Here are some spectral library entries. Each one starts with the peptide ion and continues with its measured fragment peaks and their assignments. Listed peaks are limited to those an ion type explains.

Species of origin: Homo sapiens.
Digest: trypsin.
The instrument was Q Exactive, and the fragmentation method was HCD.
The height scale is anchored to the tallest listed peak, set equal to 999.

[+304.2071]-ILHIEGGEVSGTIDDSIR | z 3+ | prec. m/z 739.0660
	MZ:102.055, rel:54, id:Imm-E
	MZ:110.071, rel:999, id:Imm-H
	MZ:158.092, rel:30, id:y1-NH3
	MZ:175.119, rel:183, id:y1
	MZ:187.071, rel:39, id:EG internal
	MZ:215.139, rel:31, id:TI internal
	MZ:223.155, rel:60, id:LH-CO internal
	MZ:244.093, rel:37, id:EGG internal
	MZ:251.150, rel:57, id:LH internal
	MZ:305.214, rel:63, id:cleaved tag
	MZ:334.724, rel:468, id:b3++
	MZ:375.234, rel:281, id:y3
	MZ:390.303, rel:99, id:a1
	MZ:391.266, rel:67, id:b4++
	MZ:418.298, rel:371, id:b1
	MZ:455.787, rel:85, id:b5++
	MZ:484.297, rel:53, id:b6++
	MZ:490.261, rel:217, id:y4
	MZ:503.387, rel:34, id:a2
	MZ:512.808, rel:77, id:b7++
	MZ:531.382, rel:920, id:b2
	MZ:577.330, rel:80, id:b8++
	MZ:605.288, rel:48, id:y5
	MZ:640.445, rel:79, id:a3
	MZ:668.440, rel:245, id:b3
	MZ:876.440, rel:99, id:y8
	MZ:963.472, rel:203, id:y9
	MZ:1062.540, rel:90, id:y10
	MZ:1248.606, rel:39, id:y12
	MZ:1305.625, rel:125, id:y13
	MZ:1416.657, rel:42, id:y14-H2O
	MZ:1434.668, rel:92, id:y14
	MZ:1547.755, rel:30, id:y15
Confidence: secure

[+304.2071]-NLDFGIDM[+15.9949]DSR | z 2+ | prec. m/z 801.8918
	MZ:112.087, rel:54, id:Imm-R-NH3
	MZ:120.081, rel:98, id:Imm-F
	MZ:158.092, rel:87, id:y1-NH3
	MZ:175.119, rel:251, id:y1
	MZ:245.124, rel:91, id:y2-NH3
	MZ:262.151, rel:999, id:y2
	MZ:305.214, rel:77, id:cleaved tag
	MZ:377.178, rel:56, id:y3
	MZ:419.257, rel:147, id:b1
	MZ:460.215, rel:298, id:y4-CH4SO
	MZ:524.214, rel:46, id:y4
	MZ:532.342, rel:58, id:b2
	MZ:647.368, rel:229, id:b3
	MZ:766.443, rel:43, id:a4
	MZ:769.892, rel:249, id:p-CH4SO++
	MZ:794.437, rel:49, id:b4
	MZ:851.458, rel:118, id:b5
	MZ:892.416, rel:363, id:y8-CH4SO
	MZ:1079.571, rel:57, id:b7
Confidence: secure

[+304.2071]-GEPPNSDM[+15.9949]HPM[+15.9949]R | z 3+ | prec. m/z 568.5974
	MZ:102.055, rel:63, id:Imm-E
	MZ:110.072, rel:340, id:Imm-H
	MZ:175.119, rel:157, id:y1
	MZ:212.103, rel:65, id:PN internal
	MZ:309.155, rel:62, id:PPN internal
	MZ:355.209, rel:368, id:y3-CH4SO
	MZ:362.236, rel:183, id:b1
	MZ:419.207, rel:156, id:y3
	MZ:463.284, rel:159, id:a2
	MZ:473.267, rel:39, id:b2-H2O
	MZ:491.279, rel:999, id:b2
	MZ:511.216, rel:47, id:PPNSD internal
	MZ:588.331, rel:164, id:b3
	MZ:639.304, rel:73, id:y5-CH4SO
	MZ:841.357, rel:51, id:y7-CH4SO
	MZ:955.401, rel:41, id:y8-CH4SO
	MZ:1001.486, rel:46, id:b7
	MZ:1052.451, rel:46, id:y9-CH4SO
Confidence: secure

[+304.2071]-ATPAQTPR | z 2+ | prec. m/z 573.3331
	MZ:101.071, rel:240, id:Imm-Q
	MZ:112.087, rel:239, id:Imm-R-NH3
	MZ:158.092, rel:182, id:y1-NH3
	MZ:175.119, rel:492, id:y1
	MZ:255.145, rel:999, id:y2-NH3
	MZ:272.171, rel:736, id:y2
	MZ:297.155, rel:423, id:PAQ internal
	MZ:305.214, rel:181, id:cleaved tag
	MZ:348.256, rel:169, id:a1
	MZ:376.251, rel:644, id:b1
	MZ:398.203, rel:397, id:TPAQ internal
	MZ:477.299, rel:807, id:b2
	MZ:645.388, rel:554, id:b4
	MZ:669.367, rel:505, id:y6
	MZ:770.414, rel:173, id:y7
	MZ:773.448, rel:338, id:b5
Confidence: secure

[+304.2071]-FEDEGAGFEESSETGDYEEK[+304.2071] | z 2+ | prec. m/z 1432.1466
	MZ:120.081, rel:98, id:Imm-F
	MZ:305.214, rel:537, id:cleaved tag
	MZ:424.287, rel:290, id:a1
	MZ:451.319, rel:861, id:y1
	MZ:452.282, rel:648, id:b1
	MZ:553.329, rel:122, id:a2
	MZ:562.351, rel:75, id:y2-H2O
	MZ:580.362, rel:521, id:y2
	MZ:581.325, rel:372, id:b2
	MZ:691.393, rel:78, id:y3-H2O
	MZ:696.351, rel:999, id:b3
	MZ:709.404, rel:345, id:y3
	MZ:797.399, rel:162, id:a4
	MZ:825.394, rel:469, id:b4
	MZ:872.467, rel:649, id:y4
	MZ:882.415, rel:483, id:b5
	MZ:925.456, rel:214, id:a6
	MZ:953.452, rel:433, id:b6
	MZ:987.495, rel:132, id:y5
	MZ:1010.474, rel:346, id:b7
	MZ:1044.516, rel:323, id:y6
	MZ:1129.548, rel:181, id:a8
	MZ:1145.565, rel:260, id:y7
	MZ:1157.540, rel:225, id:b8
	MZ:1274.612, rel:66, id:y8
	MZ:1286.584, rel:263, id:b9
	MZ:1361.636, rel:123, id:y9
	MZ:1415.628, rel:167, id:b10
	MZ:1448.670, rel:135, id:y10
	MZ:1502.655, rel:79, id:b11
	MZ:1577.712, rel:85, id:y11
	MZ:1718.741, rel:56, id:b13
	MZ:1991.823, rel:73, id:b16
Confidence: secure